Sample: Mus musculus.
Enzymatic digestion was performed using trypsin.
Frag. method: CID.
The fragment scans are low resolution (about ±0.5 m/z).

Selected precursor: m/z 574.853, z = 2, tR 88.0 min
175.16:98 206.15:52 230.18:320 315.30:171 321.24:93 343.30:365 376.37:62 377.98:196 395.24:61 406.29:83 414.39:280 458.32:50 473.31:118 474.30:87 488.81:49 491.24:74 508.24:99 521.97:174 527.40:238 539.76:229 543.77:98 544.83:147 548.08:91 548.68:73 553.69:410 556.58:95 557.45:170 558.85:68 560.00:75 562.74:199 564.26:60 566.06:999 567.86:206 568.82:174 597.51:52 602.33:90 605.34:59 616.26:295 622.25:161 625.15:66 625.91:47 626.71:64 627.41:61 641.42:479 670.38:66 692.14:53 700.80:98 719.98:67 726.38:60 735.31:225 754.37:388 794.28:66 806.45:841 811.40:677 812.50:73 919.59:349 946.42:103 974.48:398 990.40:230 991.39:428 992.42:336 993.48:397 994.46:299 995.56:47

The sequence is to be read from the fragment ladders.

The precursor ion (m/z 574.853, charge 2+) has a neutral mass of 1147.691 Da.

y series read C-terminus first; origin at water plus a proton (19.018):
y1 175.16: +156.14 = R
y3 395.24: +220.08 = tentatively G + Y, order unknown
y4 508.24: +113.00 = L/I
y5 622.25: +114.01 = N
y6 735.31: +113.06 = L/I
y7 806.45: +71.14 = A
From the end of the y ladder to the whole peptide (MH+): 342.25 = L/I with the terminal +229.16

Reading the b ions from the N-terminus, with a proton (1.007) as the start:
b1 343.30: +342.29 = L/I with the terminal +229.16
b2 414.39: +71.09 = A
b3 527.40: +113.01 = L/I
b4 641.42: +114.02 = N
b5 754.37: +112.95 = L/I
b6 811.40: +57.03 = G
b7 974.48: +163.08 = Y
MH+ - H2O - last b ion: 156.21 = R

[+229.1629]-LAINLGYR, calculated mass 1147.692 Da, is the peptide that was matched. These steps cannot tell L from I.

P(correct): 99%
Assignments: parent-H2O^2 at 566.06, y7 at 806.45, b6 at 811.40, b4 at 641.42, b7 at 974.48, b5 at 754.37, b1 at 343.30, b2 at 414.39, b3 at 527.40, y6 at 735.31, a1 at 315.30, y5 at 622.25, y4 at 508.24, y1 at 175.16, y2-NH3 at 321.24, y4-NH3 at 491.24, b6 iso1 at 812.50, y3 at 395.24, y5-NH3 at 605.34